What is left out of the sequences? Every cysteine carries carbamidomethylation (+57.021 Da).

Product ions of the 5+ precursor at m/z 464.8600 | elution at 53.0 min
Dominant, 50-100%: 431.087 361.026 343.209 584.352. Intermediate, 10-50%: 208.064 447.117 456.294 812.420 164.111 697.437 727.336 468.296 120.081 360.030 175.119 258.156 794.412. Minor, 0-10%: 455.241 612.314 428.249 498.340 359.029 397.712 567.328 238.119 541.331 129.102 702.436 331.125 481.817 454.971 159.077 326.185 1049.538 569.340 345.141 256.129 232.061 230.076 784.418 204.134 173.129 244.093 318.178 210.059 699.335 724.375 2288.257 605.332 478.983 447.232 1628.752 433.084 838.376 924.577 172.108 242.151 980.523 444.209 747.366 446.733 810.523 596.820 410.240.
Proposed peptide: RTPLTQDPASITDNLLQLPAR (near certain)
Calculated monoisotopic mass: 2319.2547 Da
Error: +3.9 ppm
Share of listed intensity explained: 42%
Neutral mass: 2319.264 Da
Identified fragments: [(343.209, "y3+"), (584.352, "y5+"), (456.294, "y4+"), (812.420, "b7+"), (697.437, "y6+"), (468.296, "b4+"), (175.119, "y1+"), (258.156, "b2+"), (794.412, "b7-H2O+"), (455.241, "b8++"), (397.712, "b7-H2O++"), (567.328, "y5-NH3+"), (238.119, "int. PAS-H2O"), (331.125, "int. TDN"), (326.185, "y3-NH3+"), (1049.538, "b10-H2O+"), (569.340, "b5+"), (345.141, "int. TQD"), (256.129, "int. PAS"), (172.108, "y3++"), (980.523, "b9+"), (444.209, "int. ITDN"), (747.366, "b14-NH3++"), (446.733, "b8-NH3++"), (810.523, "y7+"), (410.240, "int. QLPA")]

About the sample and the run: Sample organism: Homo sapiens. Fragmentation was done with HCD.